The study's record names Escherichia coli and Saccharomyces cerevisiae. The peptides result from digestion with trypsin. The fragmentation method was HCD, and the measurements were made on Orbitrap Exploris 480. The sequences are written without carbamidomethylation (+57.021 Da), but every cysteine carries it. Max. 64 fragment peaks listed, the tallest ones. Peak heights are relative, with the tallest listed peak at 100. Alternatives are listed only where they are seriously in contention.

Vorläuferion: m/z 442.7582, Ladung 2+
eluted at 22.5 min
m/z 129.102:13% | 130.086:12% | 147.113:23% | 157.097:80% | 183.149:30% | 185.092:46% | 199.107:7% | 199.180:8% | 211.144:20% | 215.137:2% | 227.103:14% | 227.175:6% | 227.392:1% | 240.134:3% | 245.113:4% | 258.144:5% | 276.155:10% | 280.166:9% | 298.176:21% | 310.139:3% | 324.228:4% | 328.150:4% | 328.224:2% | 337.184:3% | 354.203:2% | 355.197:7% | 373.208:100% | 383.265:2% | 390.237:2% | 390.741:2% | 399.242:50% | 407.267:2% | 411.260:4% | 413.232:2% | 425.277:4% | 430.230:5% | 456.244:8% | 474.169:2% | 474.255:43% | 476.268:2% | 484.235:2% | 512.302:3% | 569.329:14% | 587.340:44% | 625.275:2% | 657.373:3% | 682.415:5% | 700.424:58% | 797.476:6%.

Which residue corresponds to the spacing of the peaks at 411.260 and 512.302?
It works out to 101.042, which fits threonine (T) (residue mass 101.048).

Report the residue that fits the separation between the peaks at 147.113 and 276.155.
Difference 129.042, in line with glutamate (E) (residue mass 129.043).

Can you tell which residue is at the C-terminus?
That is lysine (K).

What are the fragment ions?
129.102 is y(1)-H2O, 130.086 is y(1)-NH3, 147.113 is y(1), 157.097 is a(2), 183.149 is int. PL-CO, 185.092 is b(2), 199.107 is int. TP, 199.180 is int. LL-CO, 211.144 is int. PL, 215.137 is int. LT, 227.103 is int. PE, 227.175 is int. LL, 258.144 is y(2)-H2O, 276.155 is y(2), 280.166 is b(3)-H2O, 298.176 is b(3), 310.139 is int. TPE-H2O, 324.228 is int. PLL, 328.150 is int. TPE, 328.224 is int. LLT, 355.197 is y(3)-H2O, 373.208 is y(3), 383.265 is a(4), 390.237 is y(7)-H2O++, 399.242 is y(7)++, 411.260 is b(4), 425.277 is int. PLLT, 456.244 is y(4)-H2O, 474.255 is y(4), 512.302 is b(5), 569.329 is y(5)-H2O, 587.340 is y(5), 682.415 is y(6)-H2O, 700.424 is y(6), 797.476 is y(7)

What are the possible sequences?
SPLLTPEK
P(correct): 0.99

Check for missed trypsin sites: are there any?
The peptide contains none.

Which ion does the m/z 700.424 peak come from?
m/z 700.424 is y(6): the last 6 residues (LLTPEK), charge 1+.

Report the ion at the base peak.
You are looking at y(3) at m/z 373.208, which corresponds to the last 3 residues (PEK), charge 1+.

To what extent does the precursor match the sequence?
That is an error of +0.4 ppm, since the calculated m/z is 442.7580.